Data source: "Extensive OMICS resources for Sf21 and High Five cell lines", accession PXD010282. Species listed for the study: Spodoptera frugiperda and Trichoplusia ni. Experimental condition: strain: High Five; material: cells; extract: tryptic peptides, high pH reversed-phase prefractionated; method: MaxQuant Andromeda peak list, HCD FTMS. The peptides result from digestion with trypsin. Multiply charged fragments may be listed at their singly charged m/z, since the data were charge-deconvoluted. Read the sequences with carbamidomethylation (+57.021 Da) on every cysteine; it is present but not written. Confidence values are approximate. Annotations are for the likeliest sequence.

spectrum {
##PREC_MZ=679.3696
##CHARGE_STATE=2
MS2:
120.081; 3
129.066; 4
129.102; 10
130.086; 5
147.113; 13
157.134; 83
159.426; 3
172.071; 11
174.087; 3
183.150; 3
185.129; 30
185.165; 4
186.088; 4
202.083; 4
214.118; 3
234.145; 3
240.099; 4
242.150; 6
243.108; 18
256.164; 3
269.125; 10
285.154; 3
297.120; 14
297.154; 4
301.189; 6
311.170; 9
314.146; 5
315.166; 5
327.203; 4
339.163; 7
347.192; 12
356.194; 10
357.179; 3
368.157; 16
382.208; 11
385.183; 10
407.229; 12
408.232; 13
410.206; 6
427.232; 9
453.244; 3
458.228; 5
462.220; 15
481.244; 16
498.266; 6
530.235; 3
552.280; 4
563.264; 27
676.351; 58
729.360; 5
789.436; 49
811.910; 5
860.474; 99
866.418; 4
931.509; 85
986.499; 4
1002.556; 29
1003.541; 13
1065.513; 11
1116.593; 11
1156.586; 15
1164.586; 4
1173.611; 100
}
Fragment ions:
y12	1173.611
y8	860.474
y9	931.509
a2	157.134
y6	676.351
y7	789.436
b2	185.129
y10	1002.556
y5	563.264
internal GNA	243.108
b6-NH3	481.244
y4	462.220
y12-NH3	1156.586
y1	147.113
y3	347.192
internal GN	172.071
y11	1116.593
b4	356.194
y1-H2O	129.102
b5	427.232
b4-NH3	339.163
b6	498.266
b5-NH3	410.206
b3	242.150
internal GNAA	314.146
y1-NH3	130.086
internal NA	186.088
internal AAAI	327.203
b7-NH3	552.280
internal IGN	285.154
internal AAA	214.118
internal AAI	256.164
Putative peptide: AIGNAAAILTDAEK
Match confidence: confident
Chemical formula: C58H100N16O21 | Theoretical neutral mass: 1356.7249 Da | Mass error: -0.2 ppm | Matched intensity: 79% | Backbone bonds with an ion: 11 of 13 | Order not shown by the fragments: A1-I2, A12-E13